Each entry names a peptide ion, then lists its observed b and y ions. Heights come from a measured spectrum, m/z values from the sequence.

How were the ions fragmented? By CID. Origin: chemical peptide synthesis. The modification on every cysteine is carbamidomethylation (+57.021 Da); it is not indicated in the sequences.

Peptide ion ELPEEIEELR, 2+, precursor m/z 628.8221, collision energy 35
243.134	1	b2
288.203	2	y2
417.246	4	y3
469.229	2	b4
507.759	100	y8++
546.288	13	y4
564.301	1	y9++
598.272	2	b5
659.372	6	y5
788.415	3	y6
917.457	1	y7
1014.510	9	y8

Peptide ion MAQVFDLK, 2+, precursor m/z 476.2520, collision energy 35
147.113	3	y1
203.085	33	b2
260.197	50	y2
261.650	7	y4++
331.143	32	b3
375.224	51	y3
410.732	5	y7++
430.212	26	b4
522.292	49	y4
577.280	8	b5
621.361	72	y5
692.307	43	b6
749.419	100	y6
805.391	6	b7
820.456	42	y7

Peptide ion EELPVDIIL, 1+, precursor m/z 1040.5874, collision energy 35
372.177	2	b3
469.229	1	b4
568.298	5	b5
669.418	31	y6
683.325	12	b6
782.502	10	y7
796.409	88	b7
909.493	100	b8

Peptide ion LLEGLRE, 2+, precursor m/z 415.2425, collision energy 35
148.060	2	y1
227.175	39	b2
302.158	2	y5++
304.162	3	y2
341.716	3	b6++
356.218	10	b3
358.701	9	y6++
474.267	21	y4
526.324	1	b5
603.310	100	y5
682.425	5	b6
716.394	6	y6

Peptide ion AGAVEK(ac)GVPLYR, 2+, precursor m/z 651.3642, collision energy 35
299.171	2	b4
338.182	3	y2
428.214	3	b5
437.761	2	y7++
451.266	2	y3
502.282	2	y8++
548.319	100	y4
551.816	7	y9++
587.335	2	y10++
598.320	15	b6
647.388	2	y5
704.409	29	y6
754.409	66	b8
851.462	1	b9
874.515	11	y7
964.546	3	b10
1003.557	14	y8
1127.609	5	b11

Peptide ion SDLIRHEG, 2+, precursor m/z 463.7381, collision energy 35
203.066	6	b2
205.082	3	y2
306.167	3	y5++
316.150	14	b3
342.141	9	y3
361.701	12	b6++
362.709	100	y6++
420.222	12	y7++
426.222	67	b7++
429.234	3	b4
498.242	30	y4
585.336	10	b5
611.326	28	y5
722.394	26	b6
724.410	13	y6

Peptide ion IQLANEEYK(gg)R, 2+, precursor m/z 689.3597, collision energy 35
242.150	37	b2
355.234	23	b3
417.257	18	y2
426.271	10	b4
476.728	5	y6++
512.246	4	y7++
540.314	5	b5
568.788	45	y8++
580.320	32	y3
632.818	23	y9++
669.357	7	b6
709.363	33	y4
798.399	5	b7
838.405	24	y5
952.448	63	y6
961.463	3	b8
1023.485	66	y7
1136.569	100	y8
1203.600	13	b9

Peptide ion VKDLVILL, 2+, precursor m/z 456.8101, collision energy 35
132.102	8	y1
228.171	10	b2
228.644	2	b4++
245.186	66	y2
343.198	8	b3
358.270	46	y3
391.263	58	b7++
555.350	69	b5
668.434	100	b6
685.449	9	y6
781.518	88	b7
813.544	3	y7

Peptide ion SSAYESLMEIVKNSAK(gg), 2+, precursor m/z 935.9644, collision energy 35
261.156	4	y1
332.193	14	y2
409.172	3	b4
419.225	15	y3
501.783	7	y8++
533.268	20	y4
538.214	7	b5
567.303	5	y9++
623.845	6	y10++
625.246	4	b6
661.363	100	y5
667.361	6	y11++
669.834	4	b12++
726.856	5	b13++
731.882	12	y12++
738.330	12	b7
760.431	70	y6
770.372	10	b14++
805.890	11	b15++
813.414	21	y13++
848.932	16	y14++
869.371	17	b8
873.515	45	y7
892.448	22	y15++
998.414	21	b9
1002.558	55	y8
1111.498	32	b10
1133.598	53	y9
1210.566	31	b11
1246.682	15	y10
1333.714	22	y11
1338.661	5	b12
1452.704	14	b13
1462.757	10	y12
1539.736	20	b14
1610.773	56	b15
1696.857	2	y14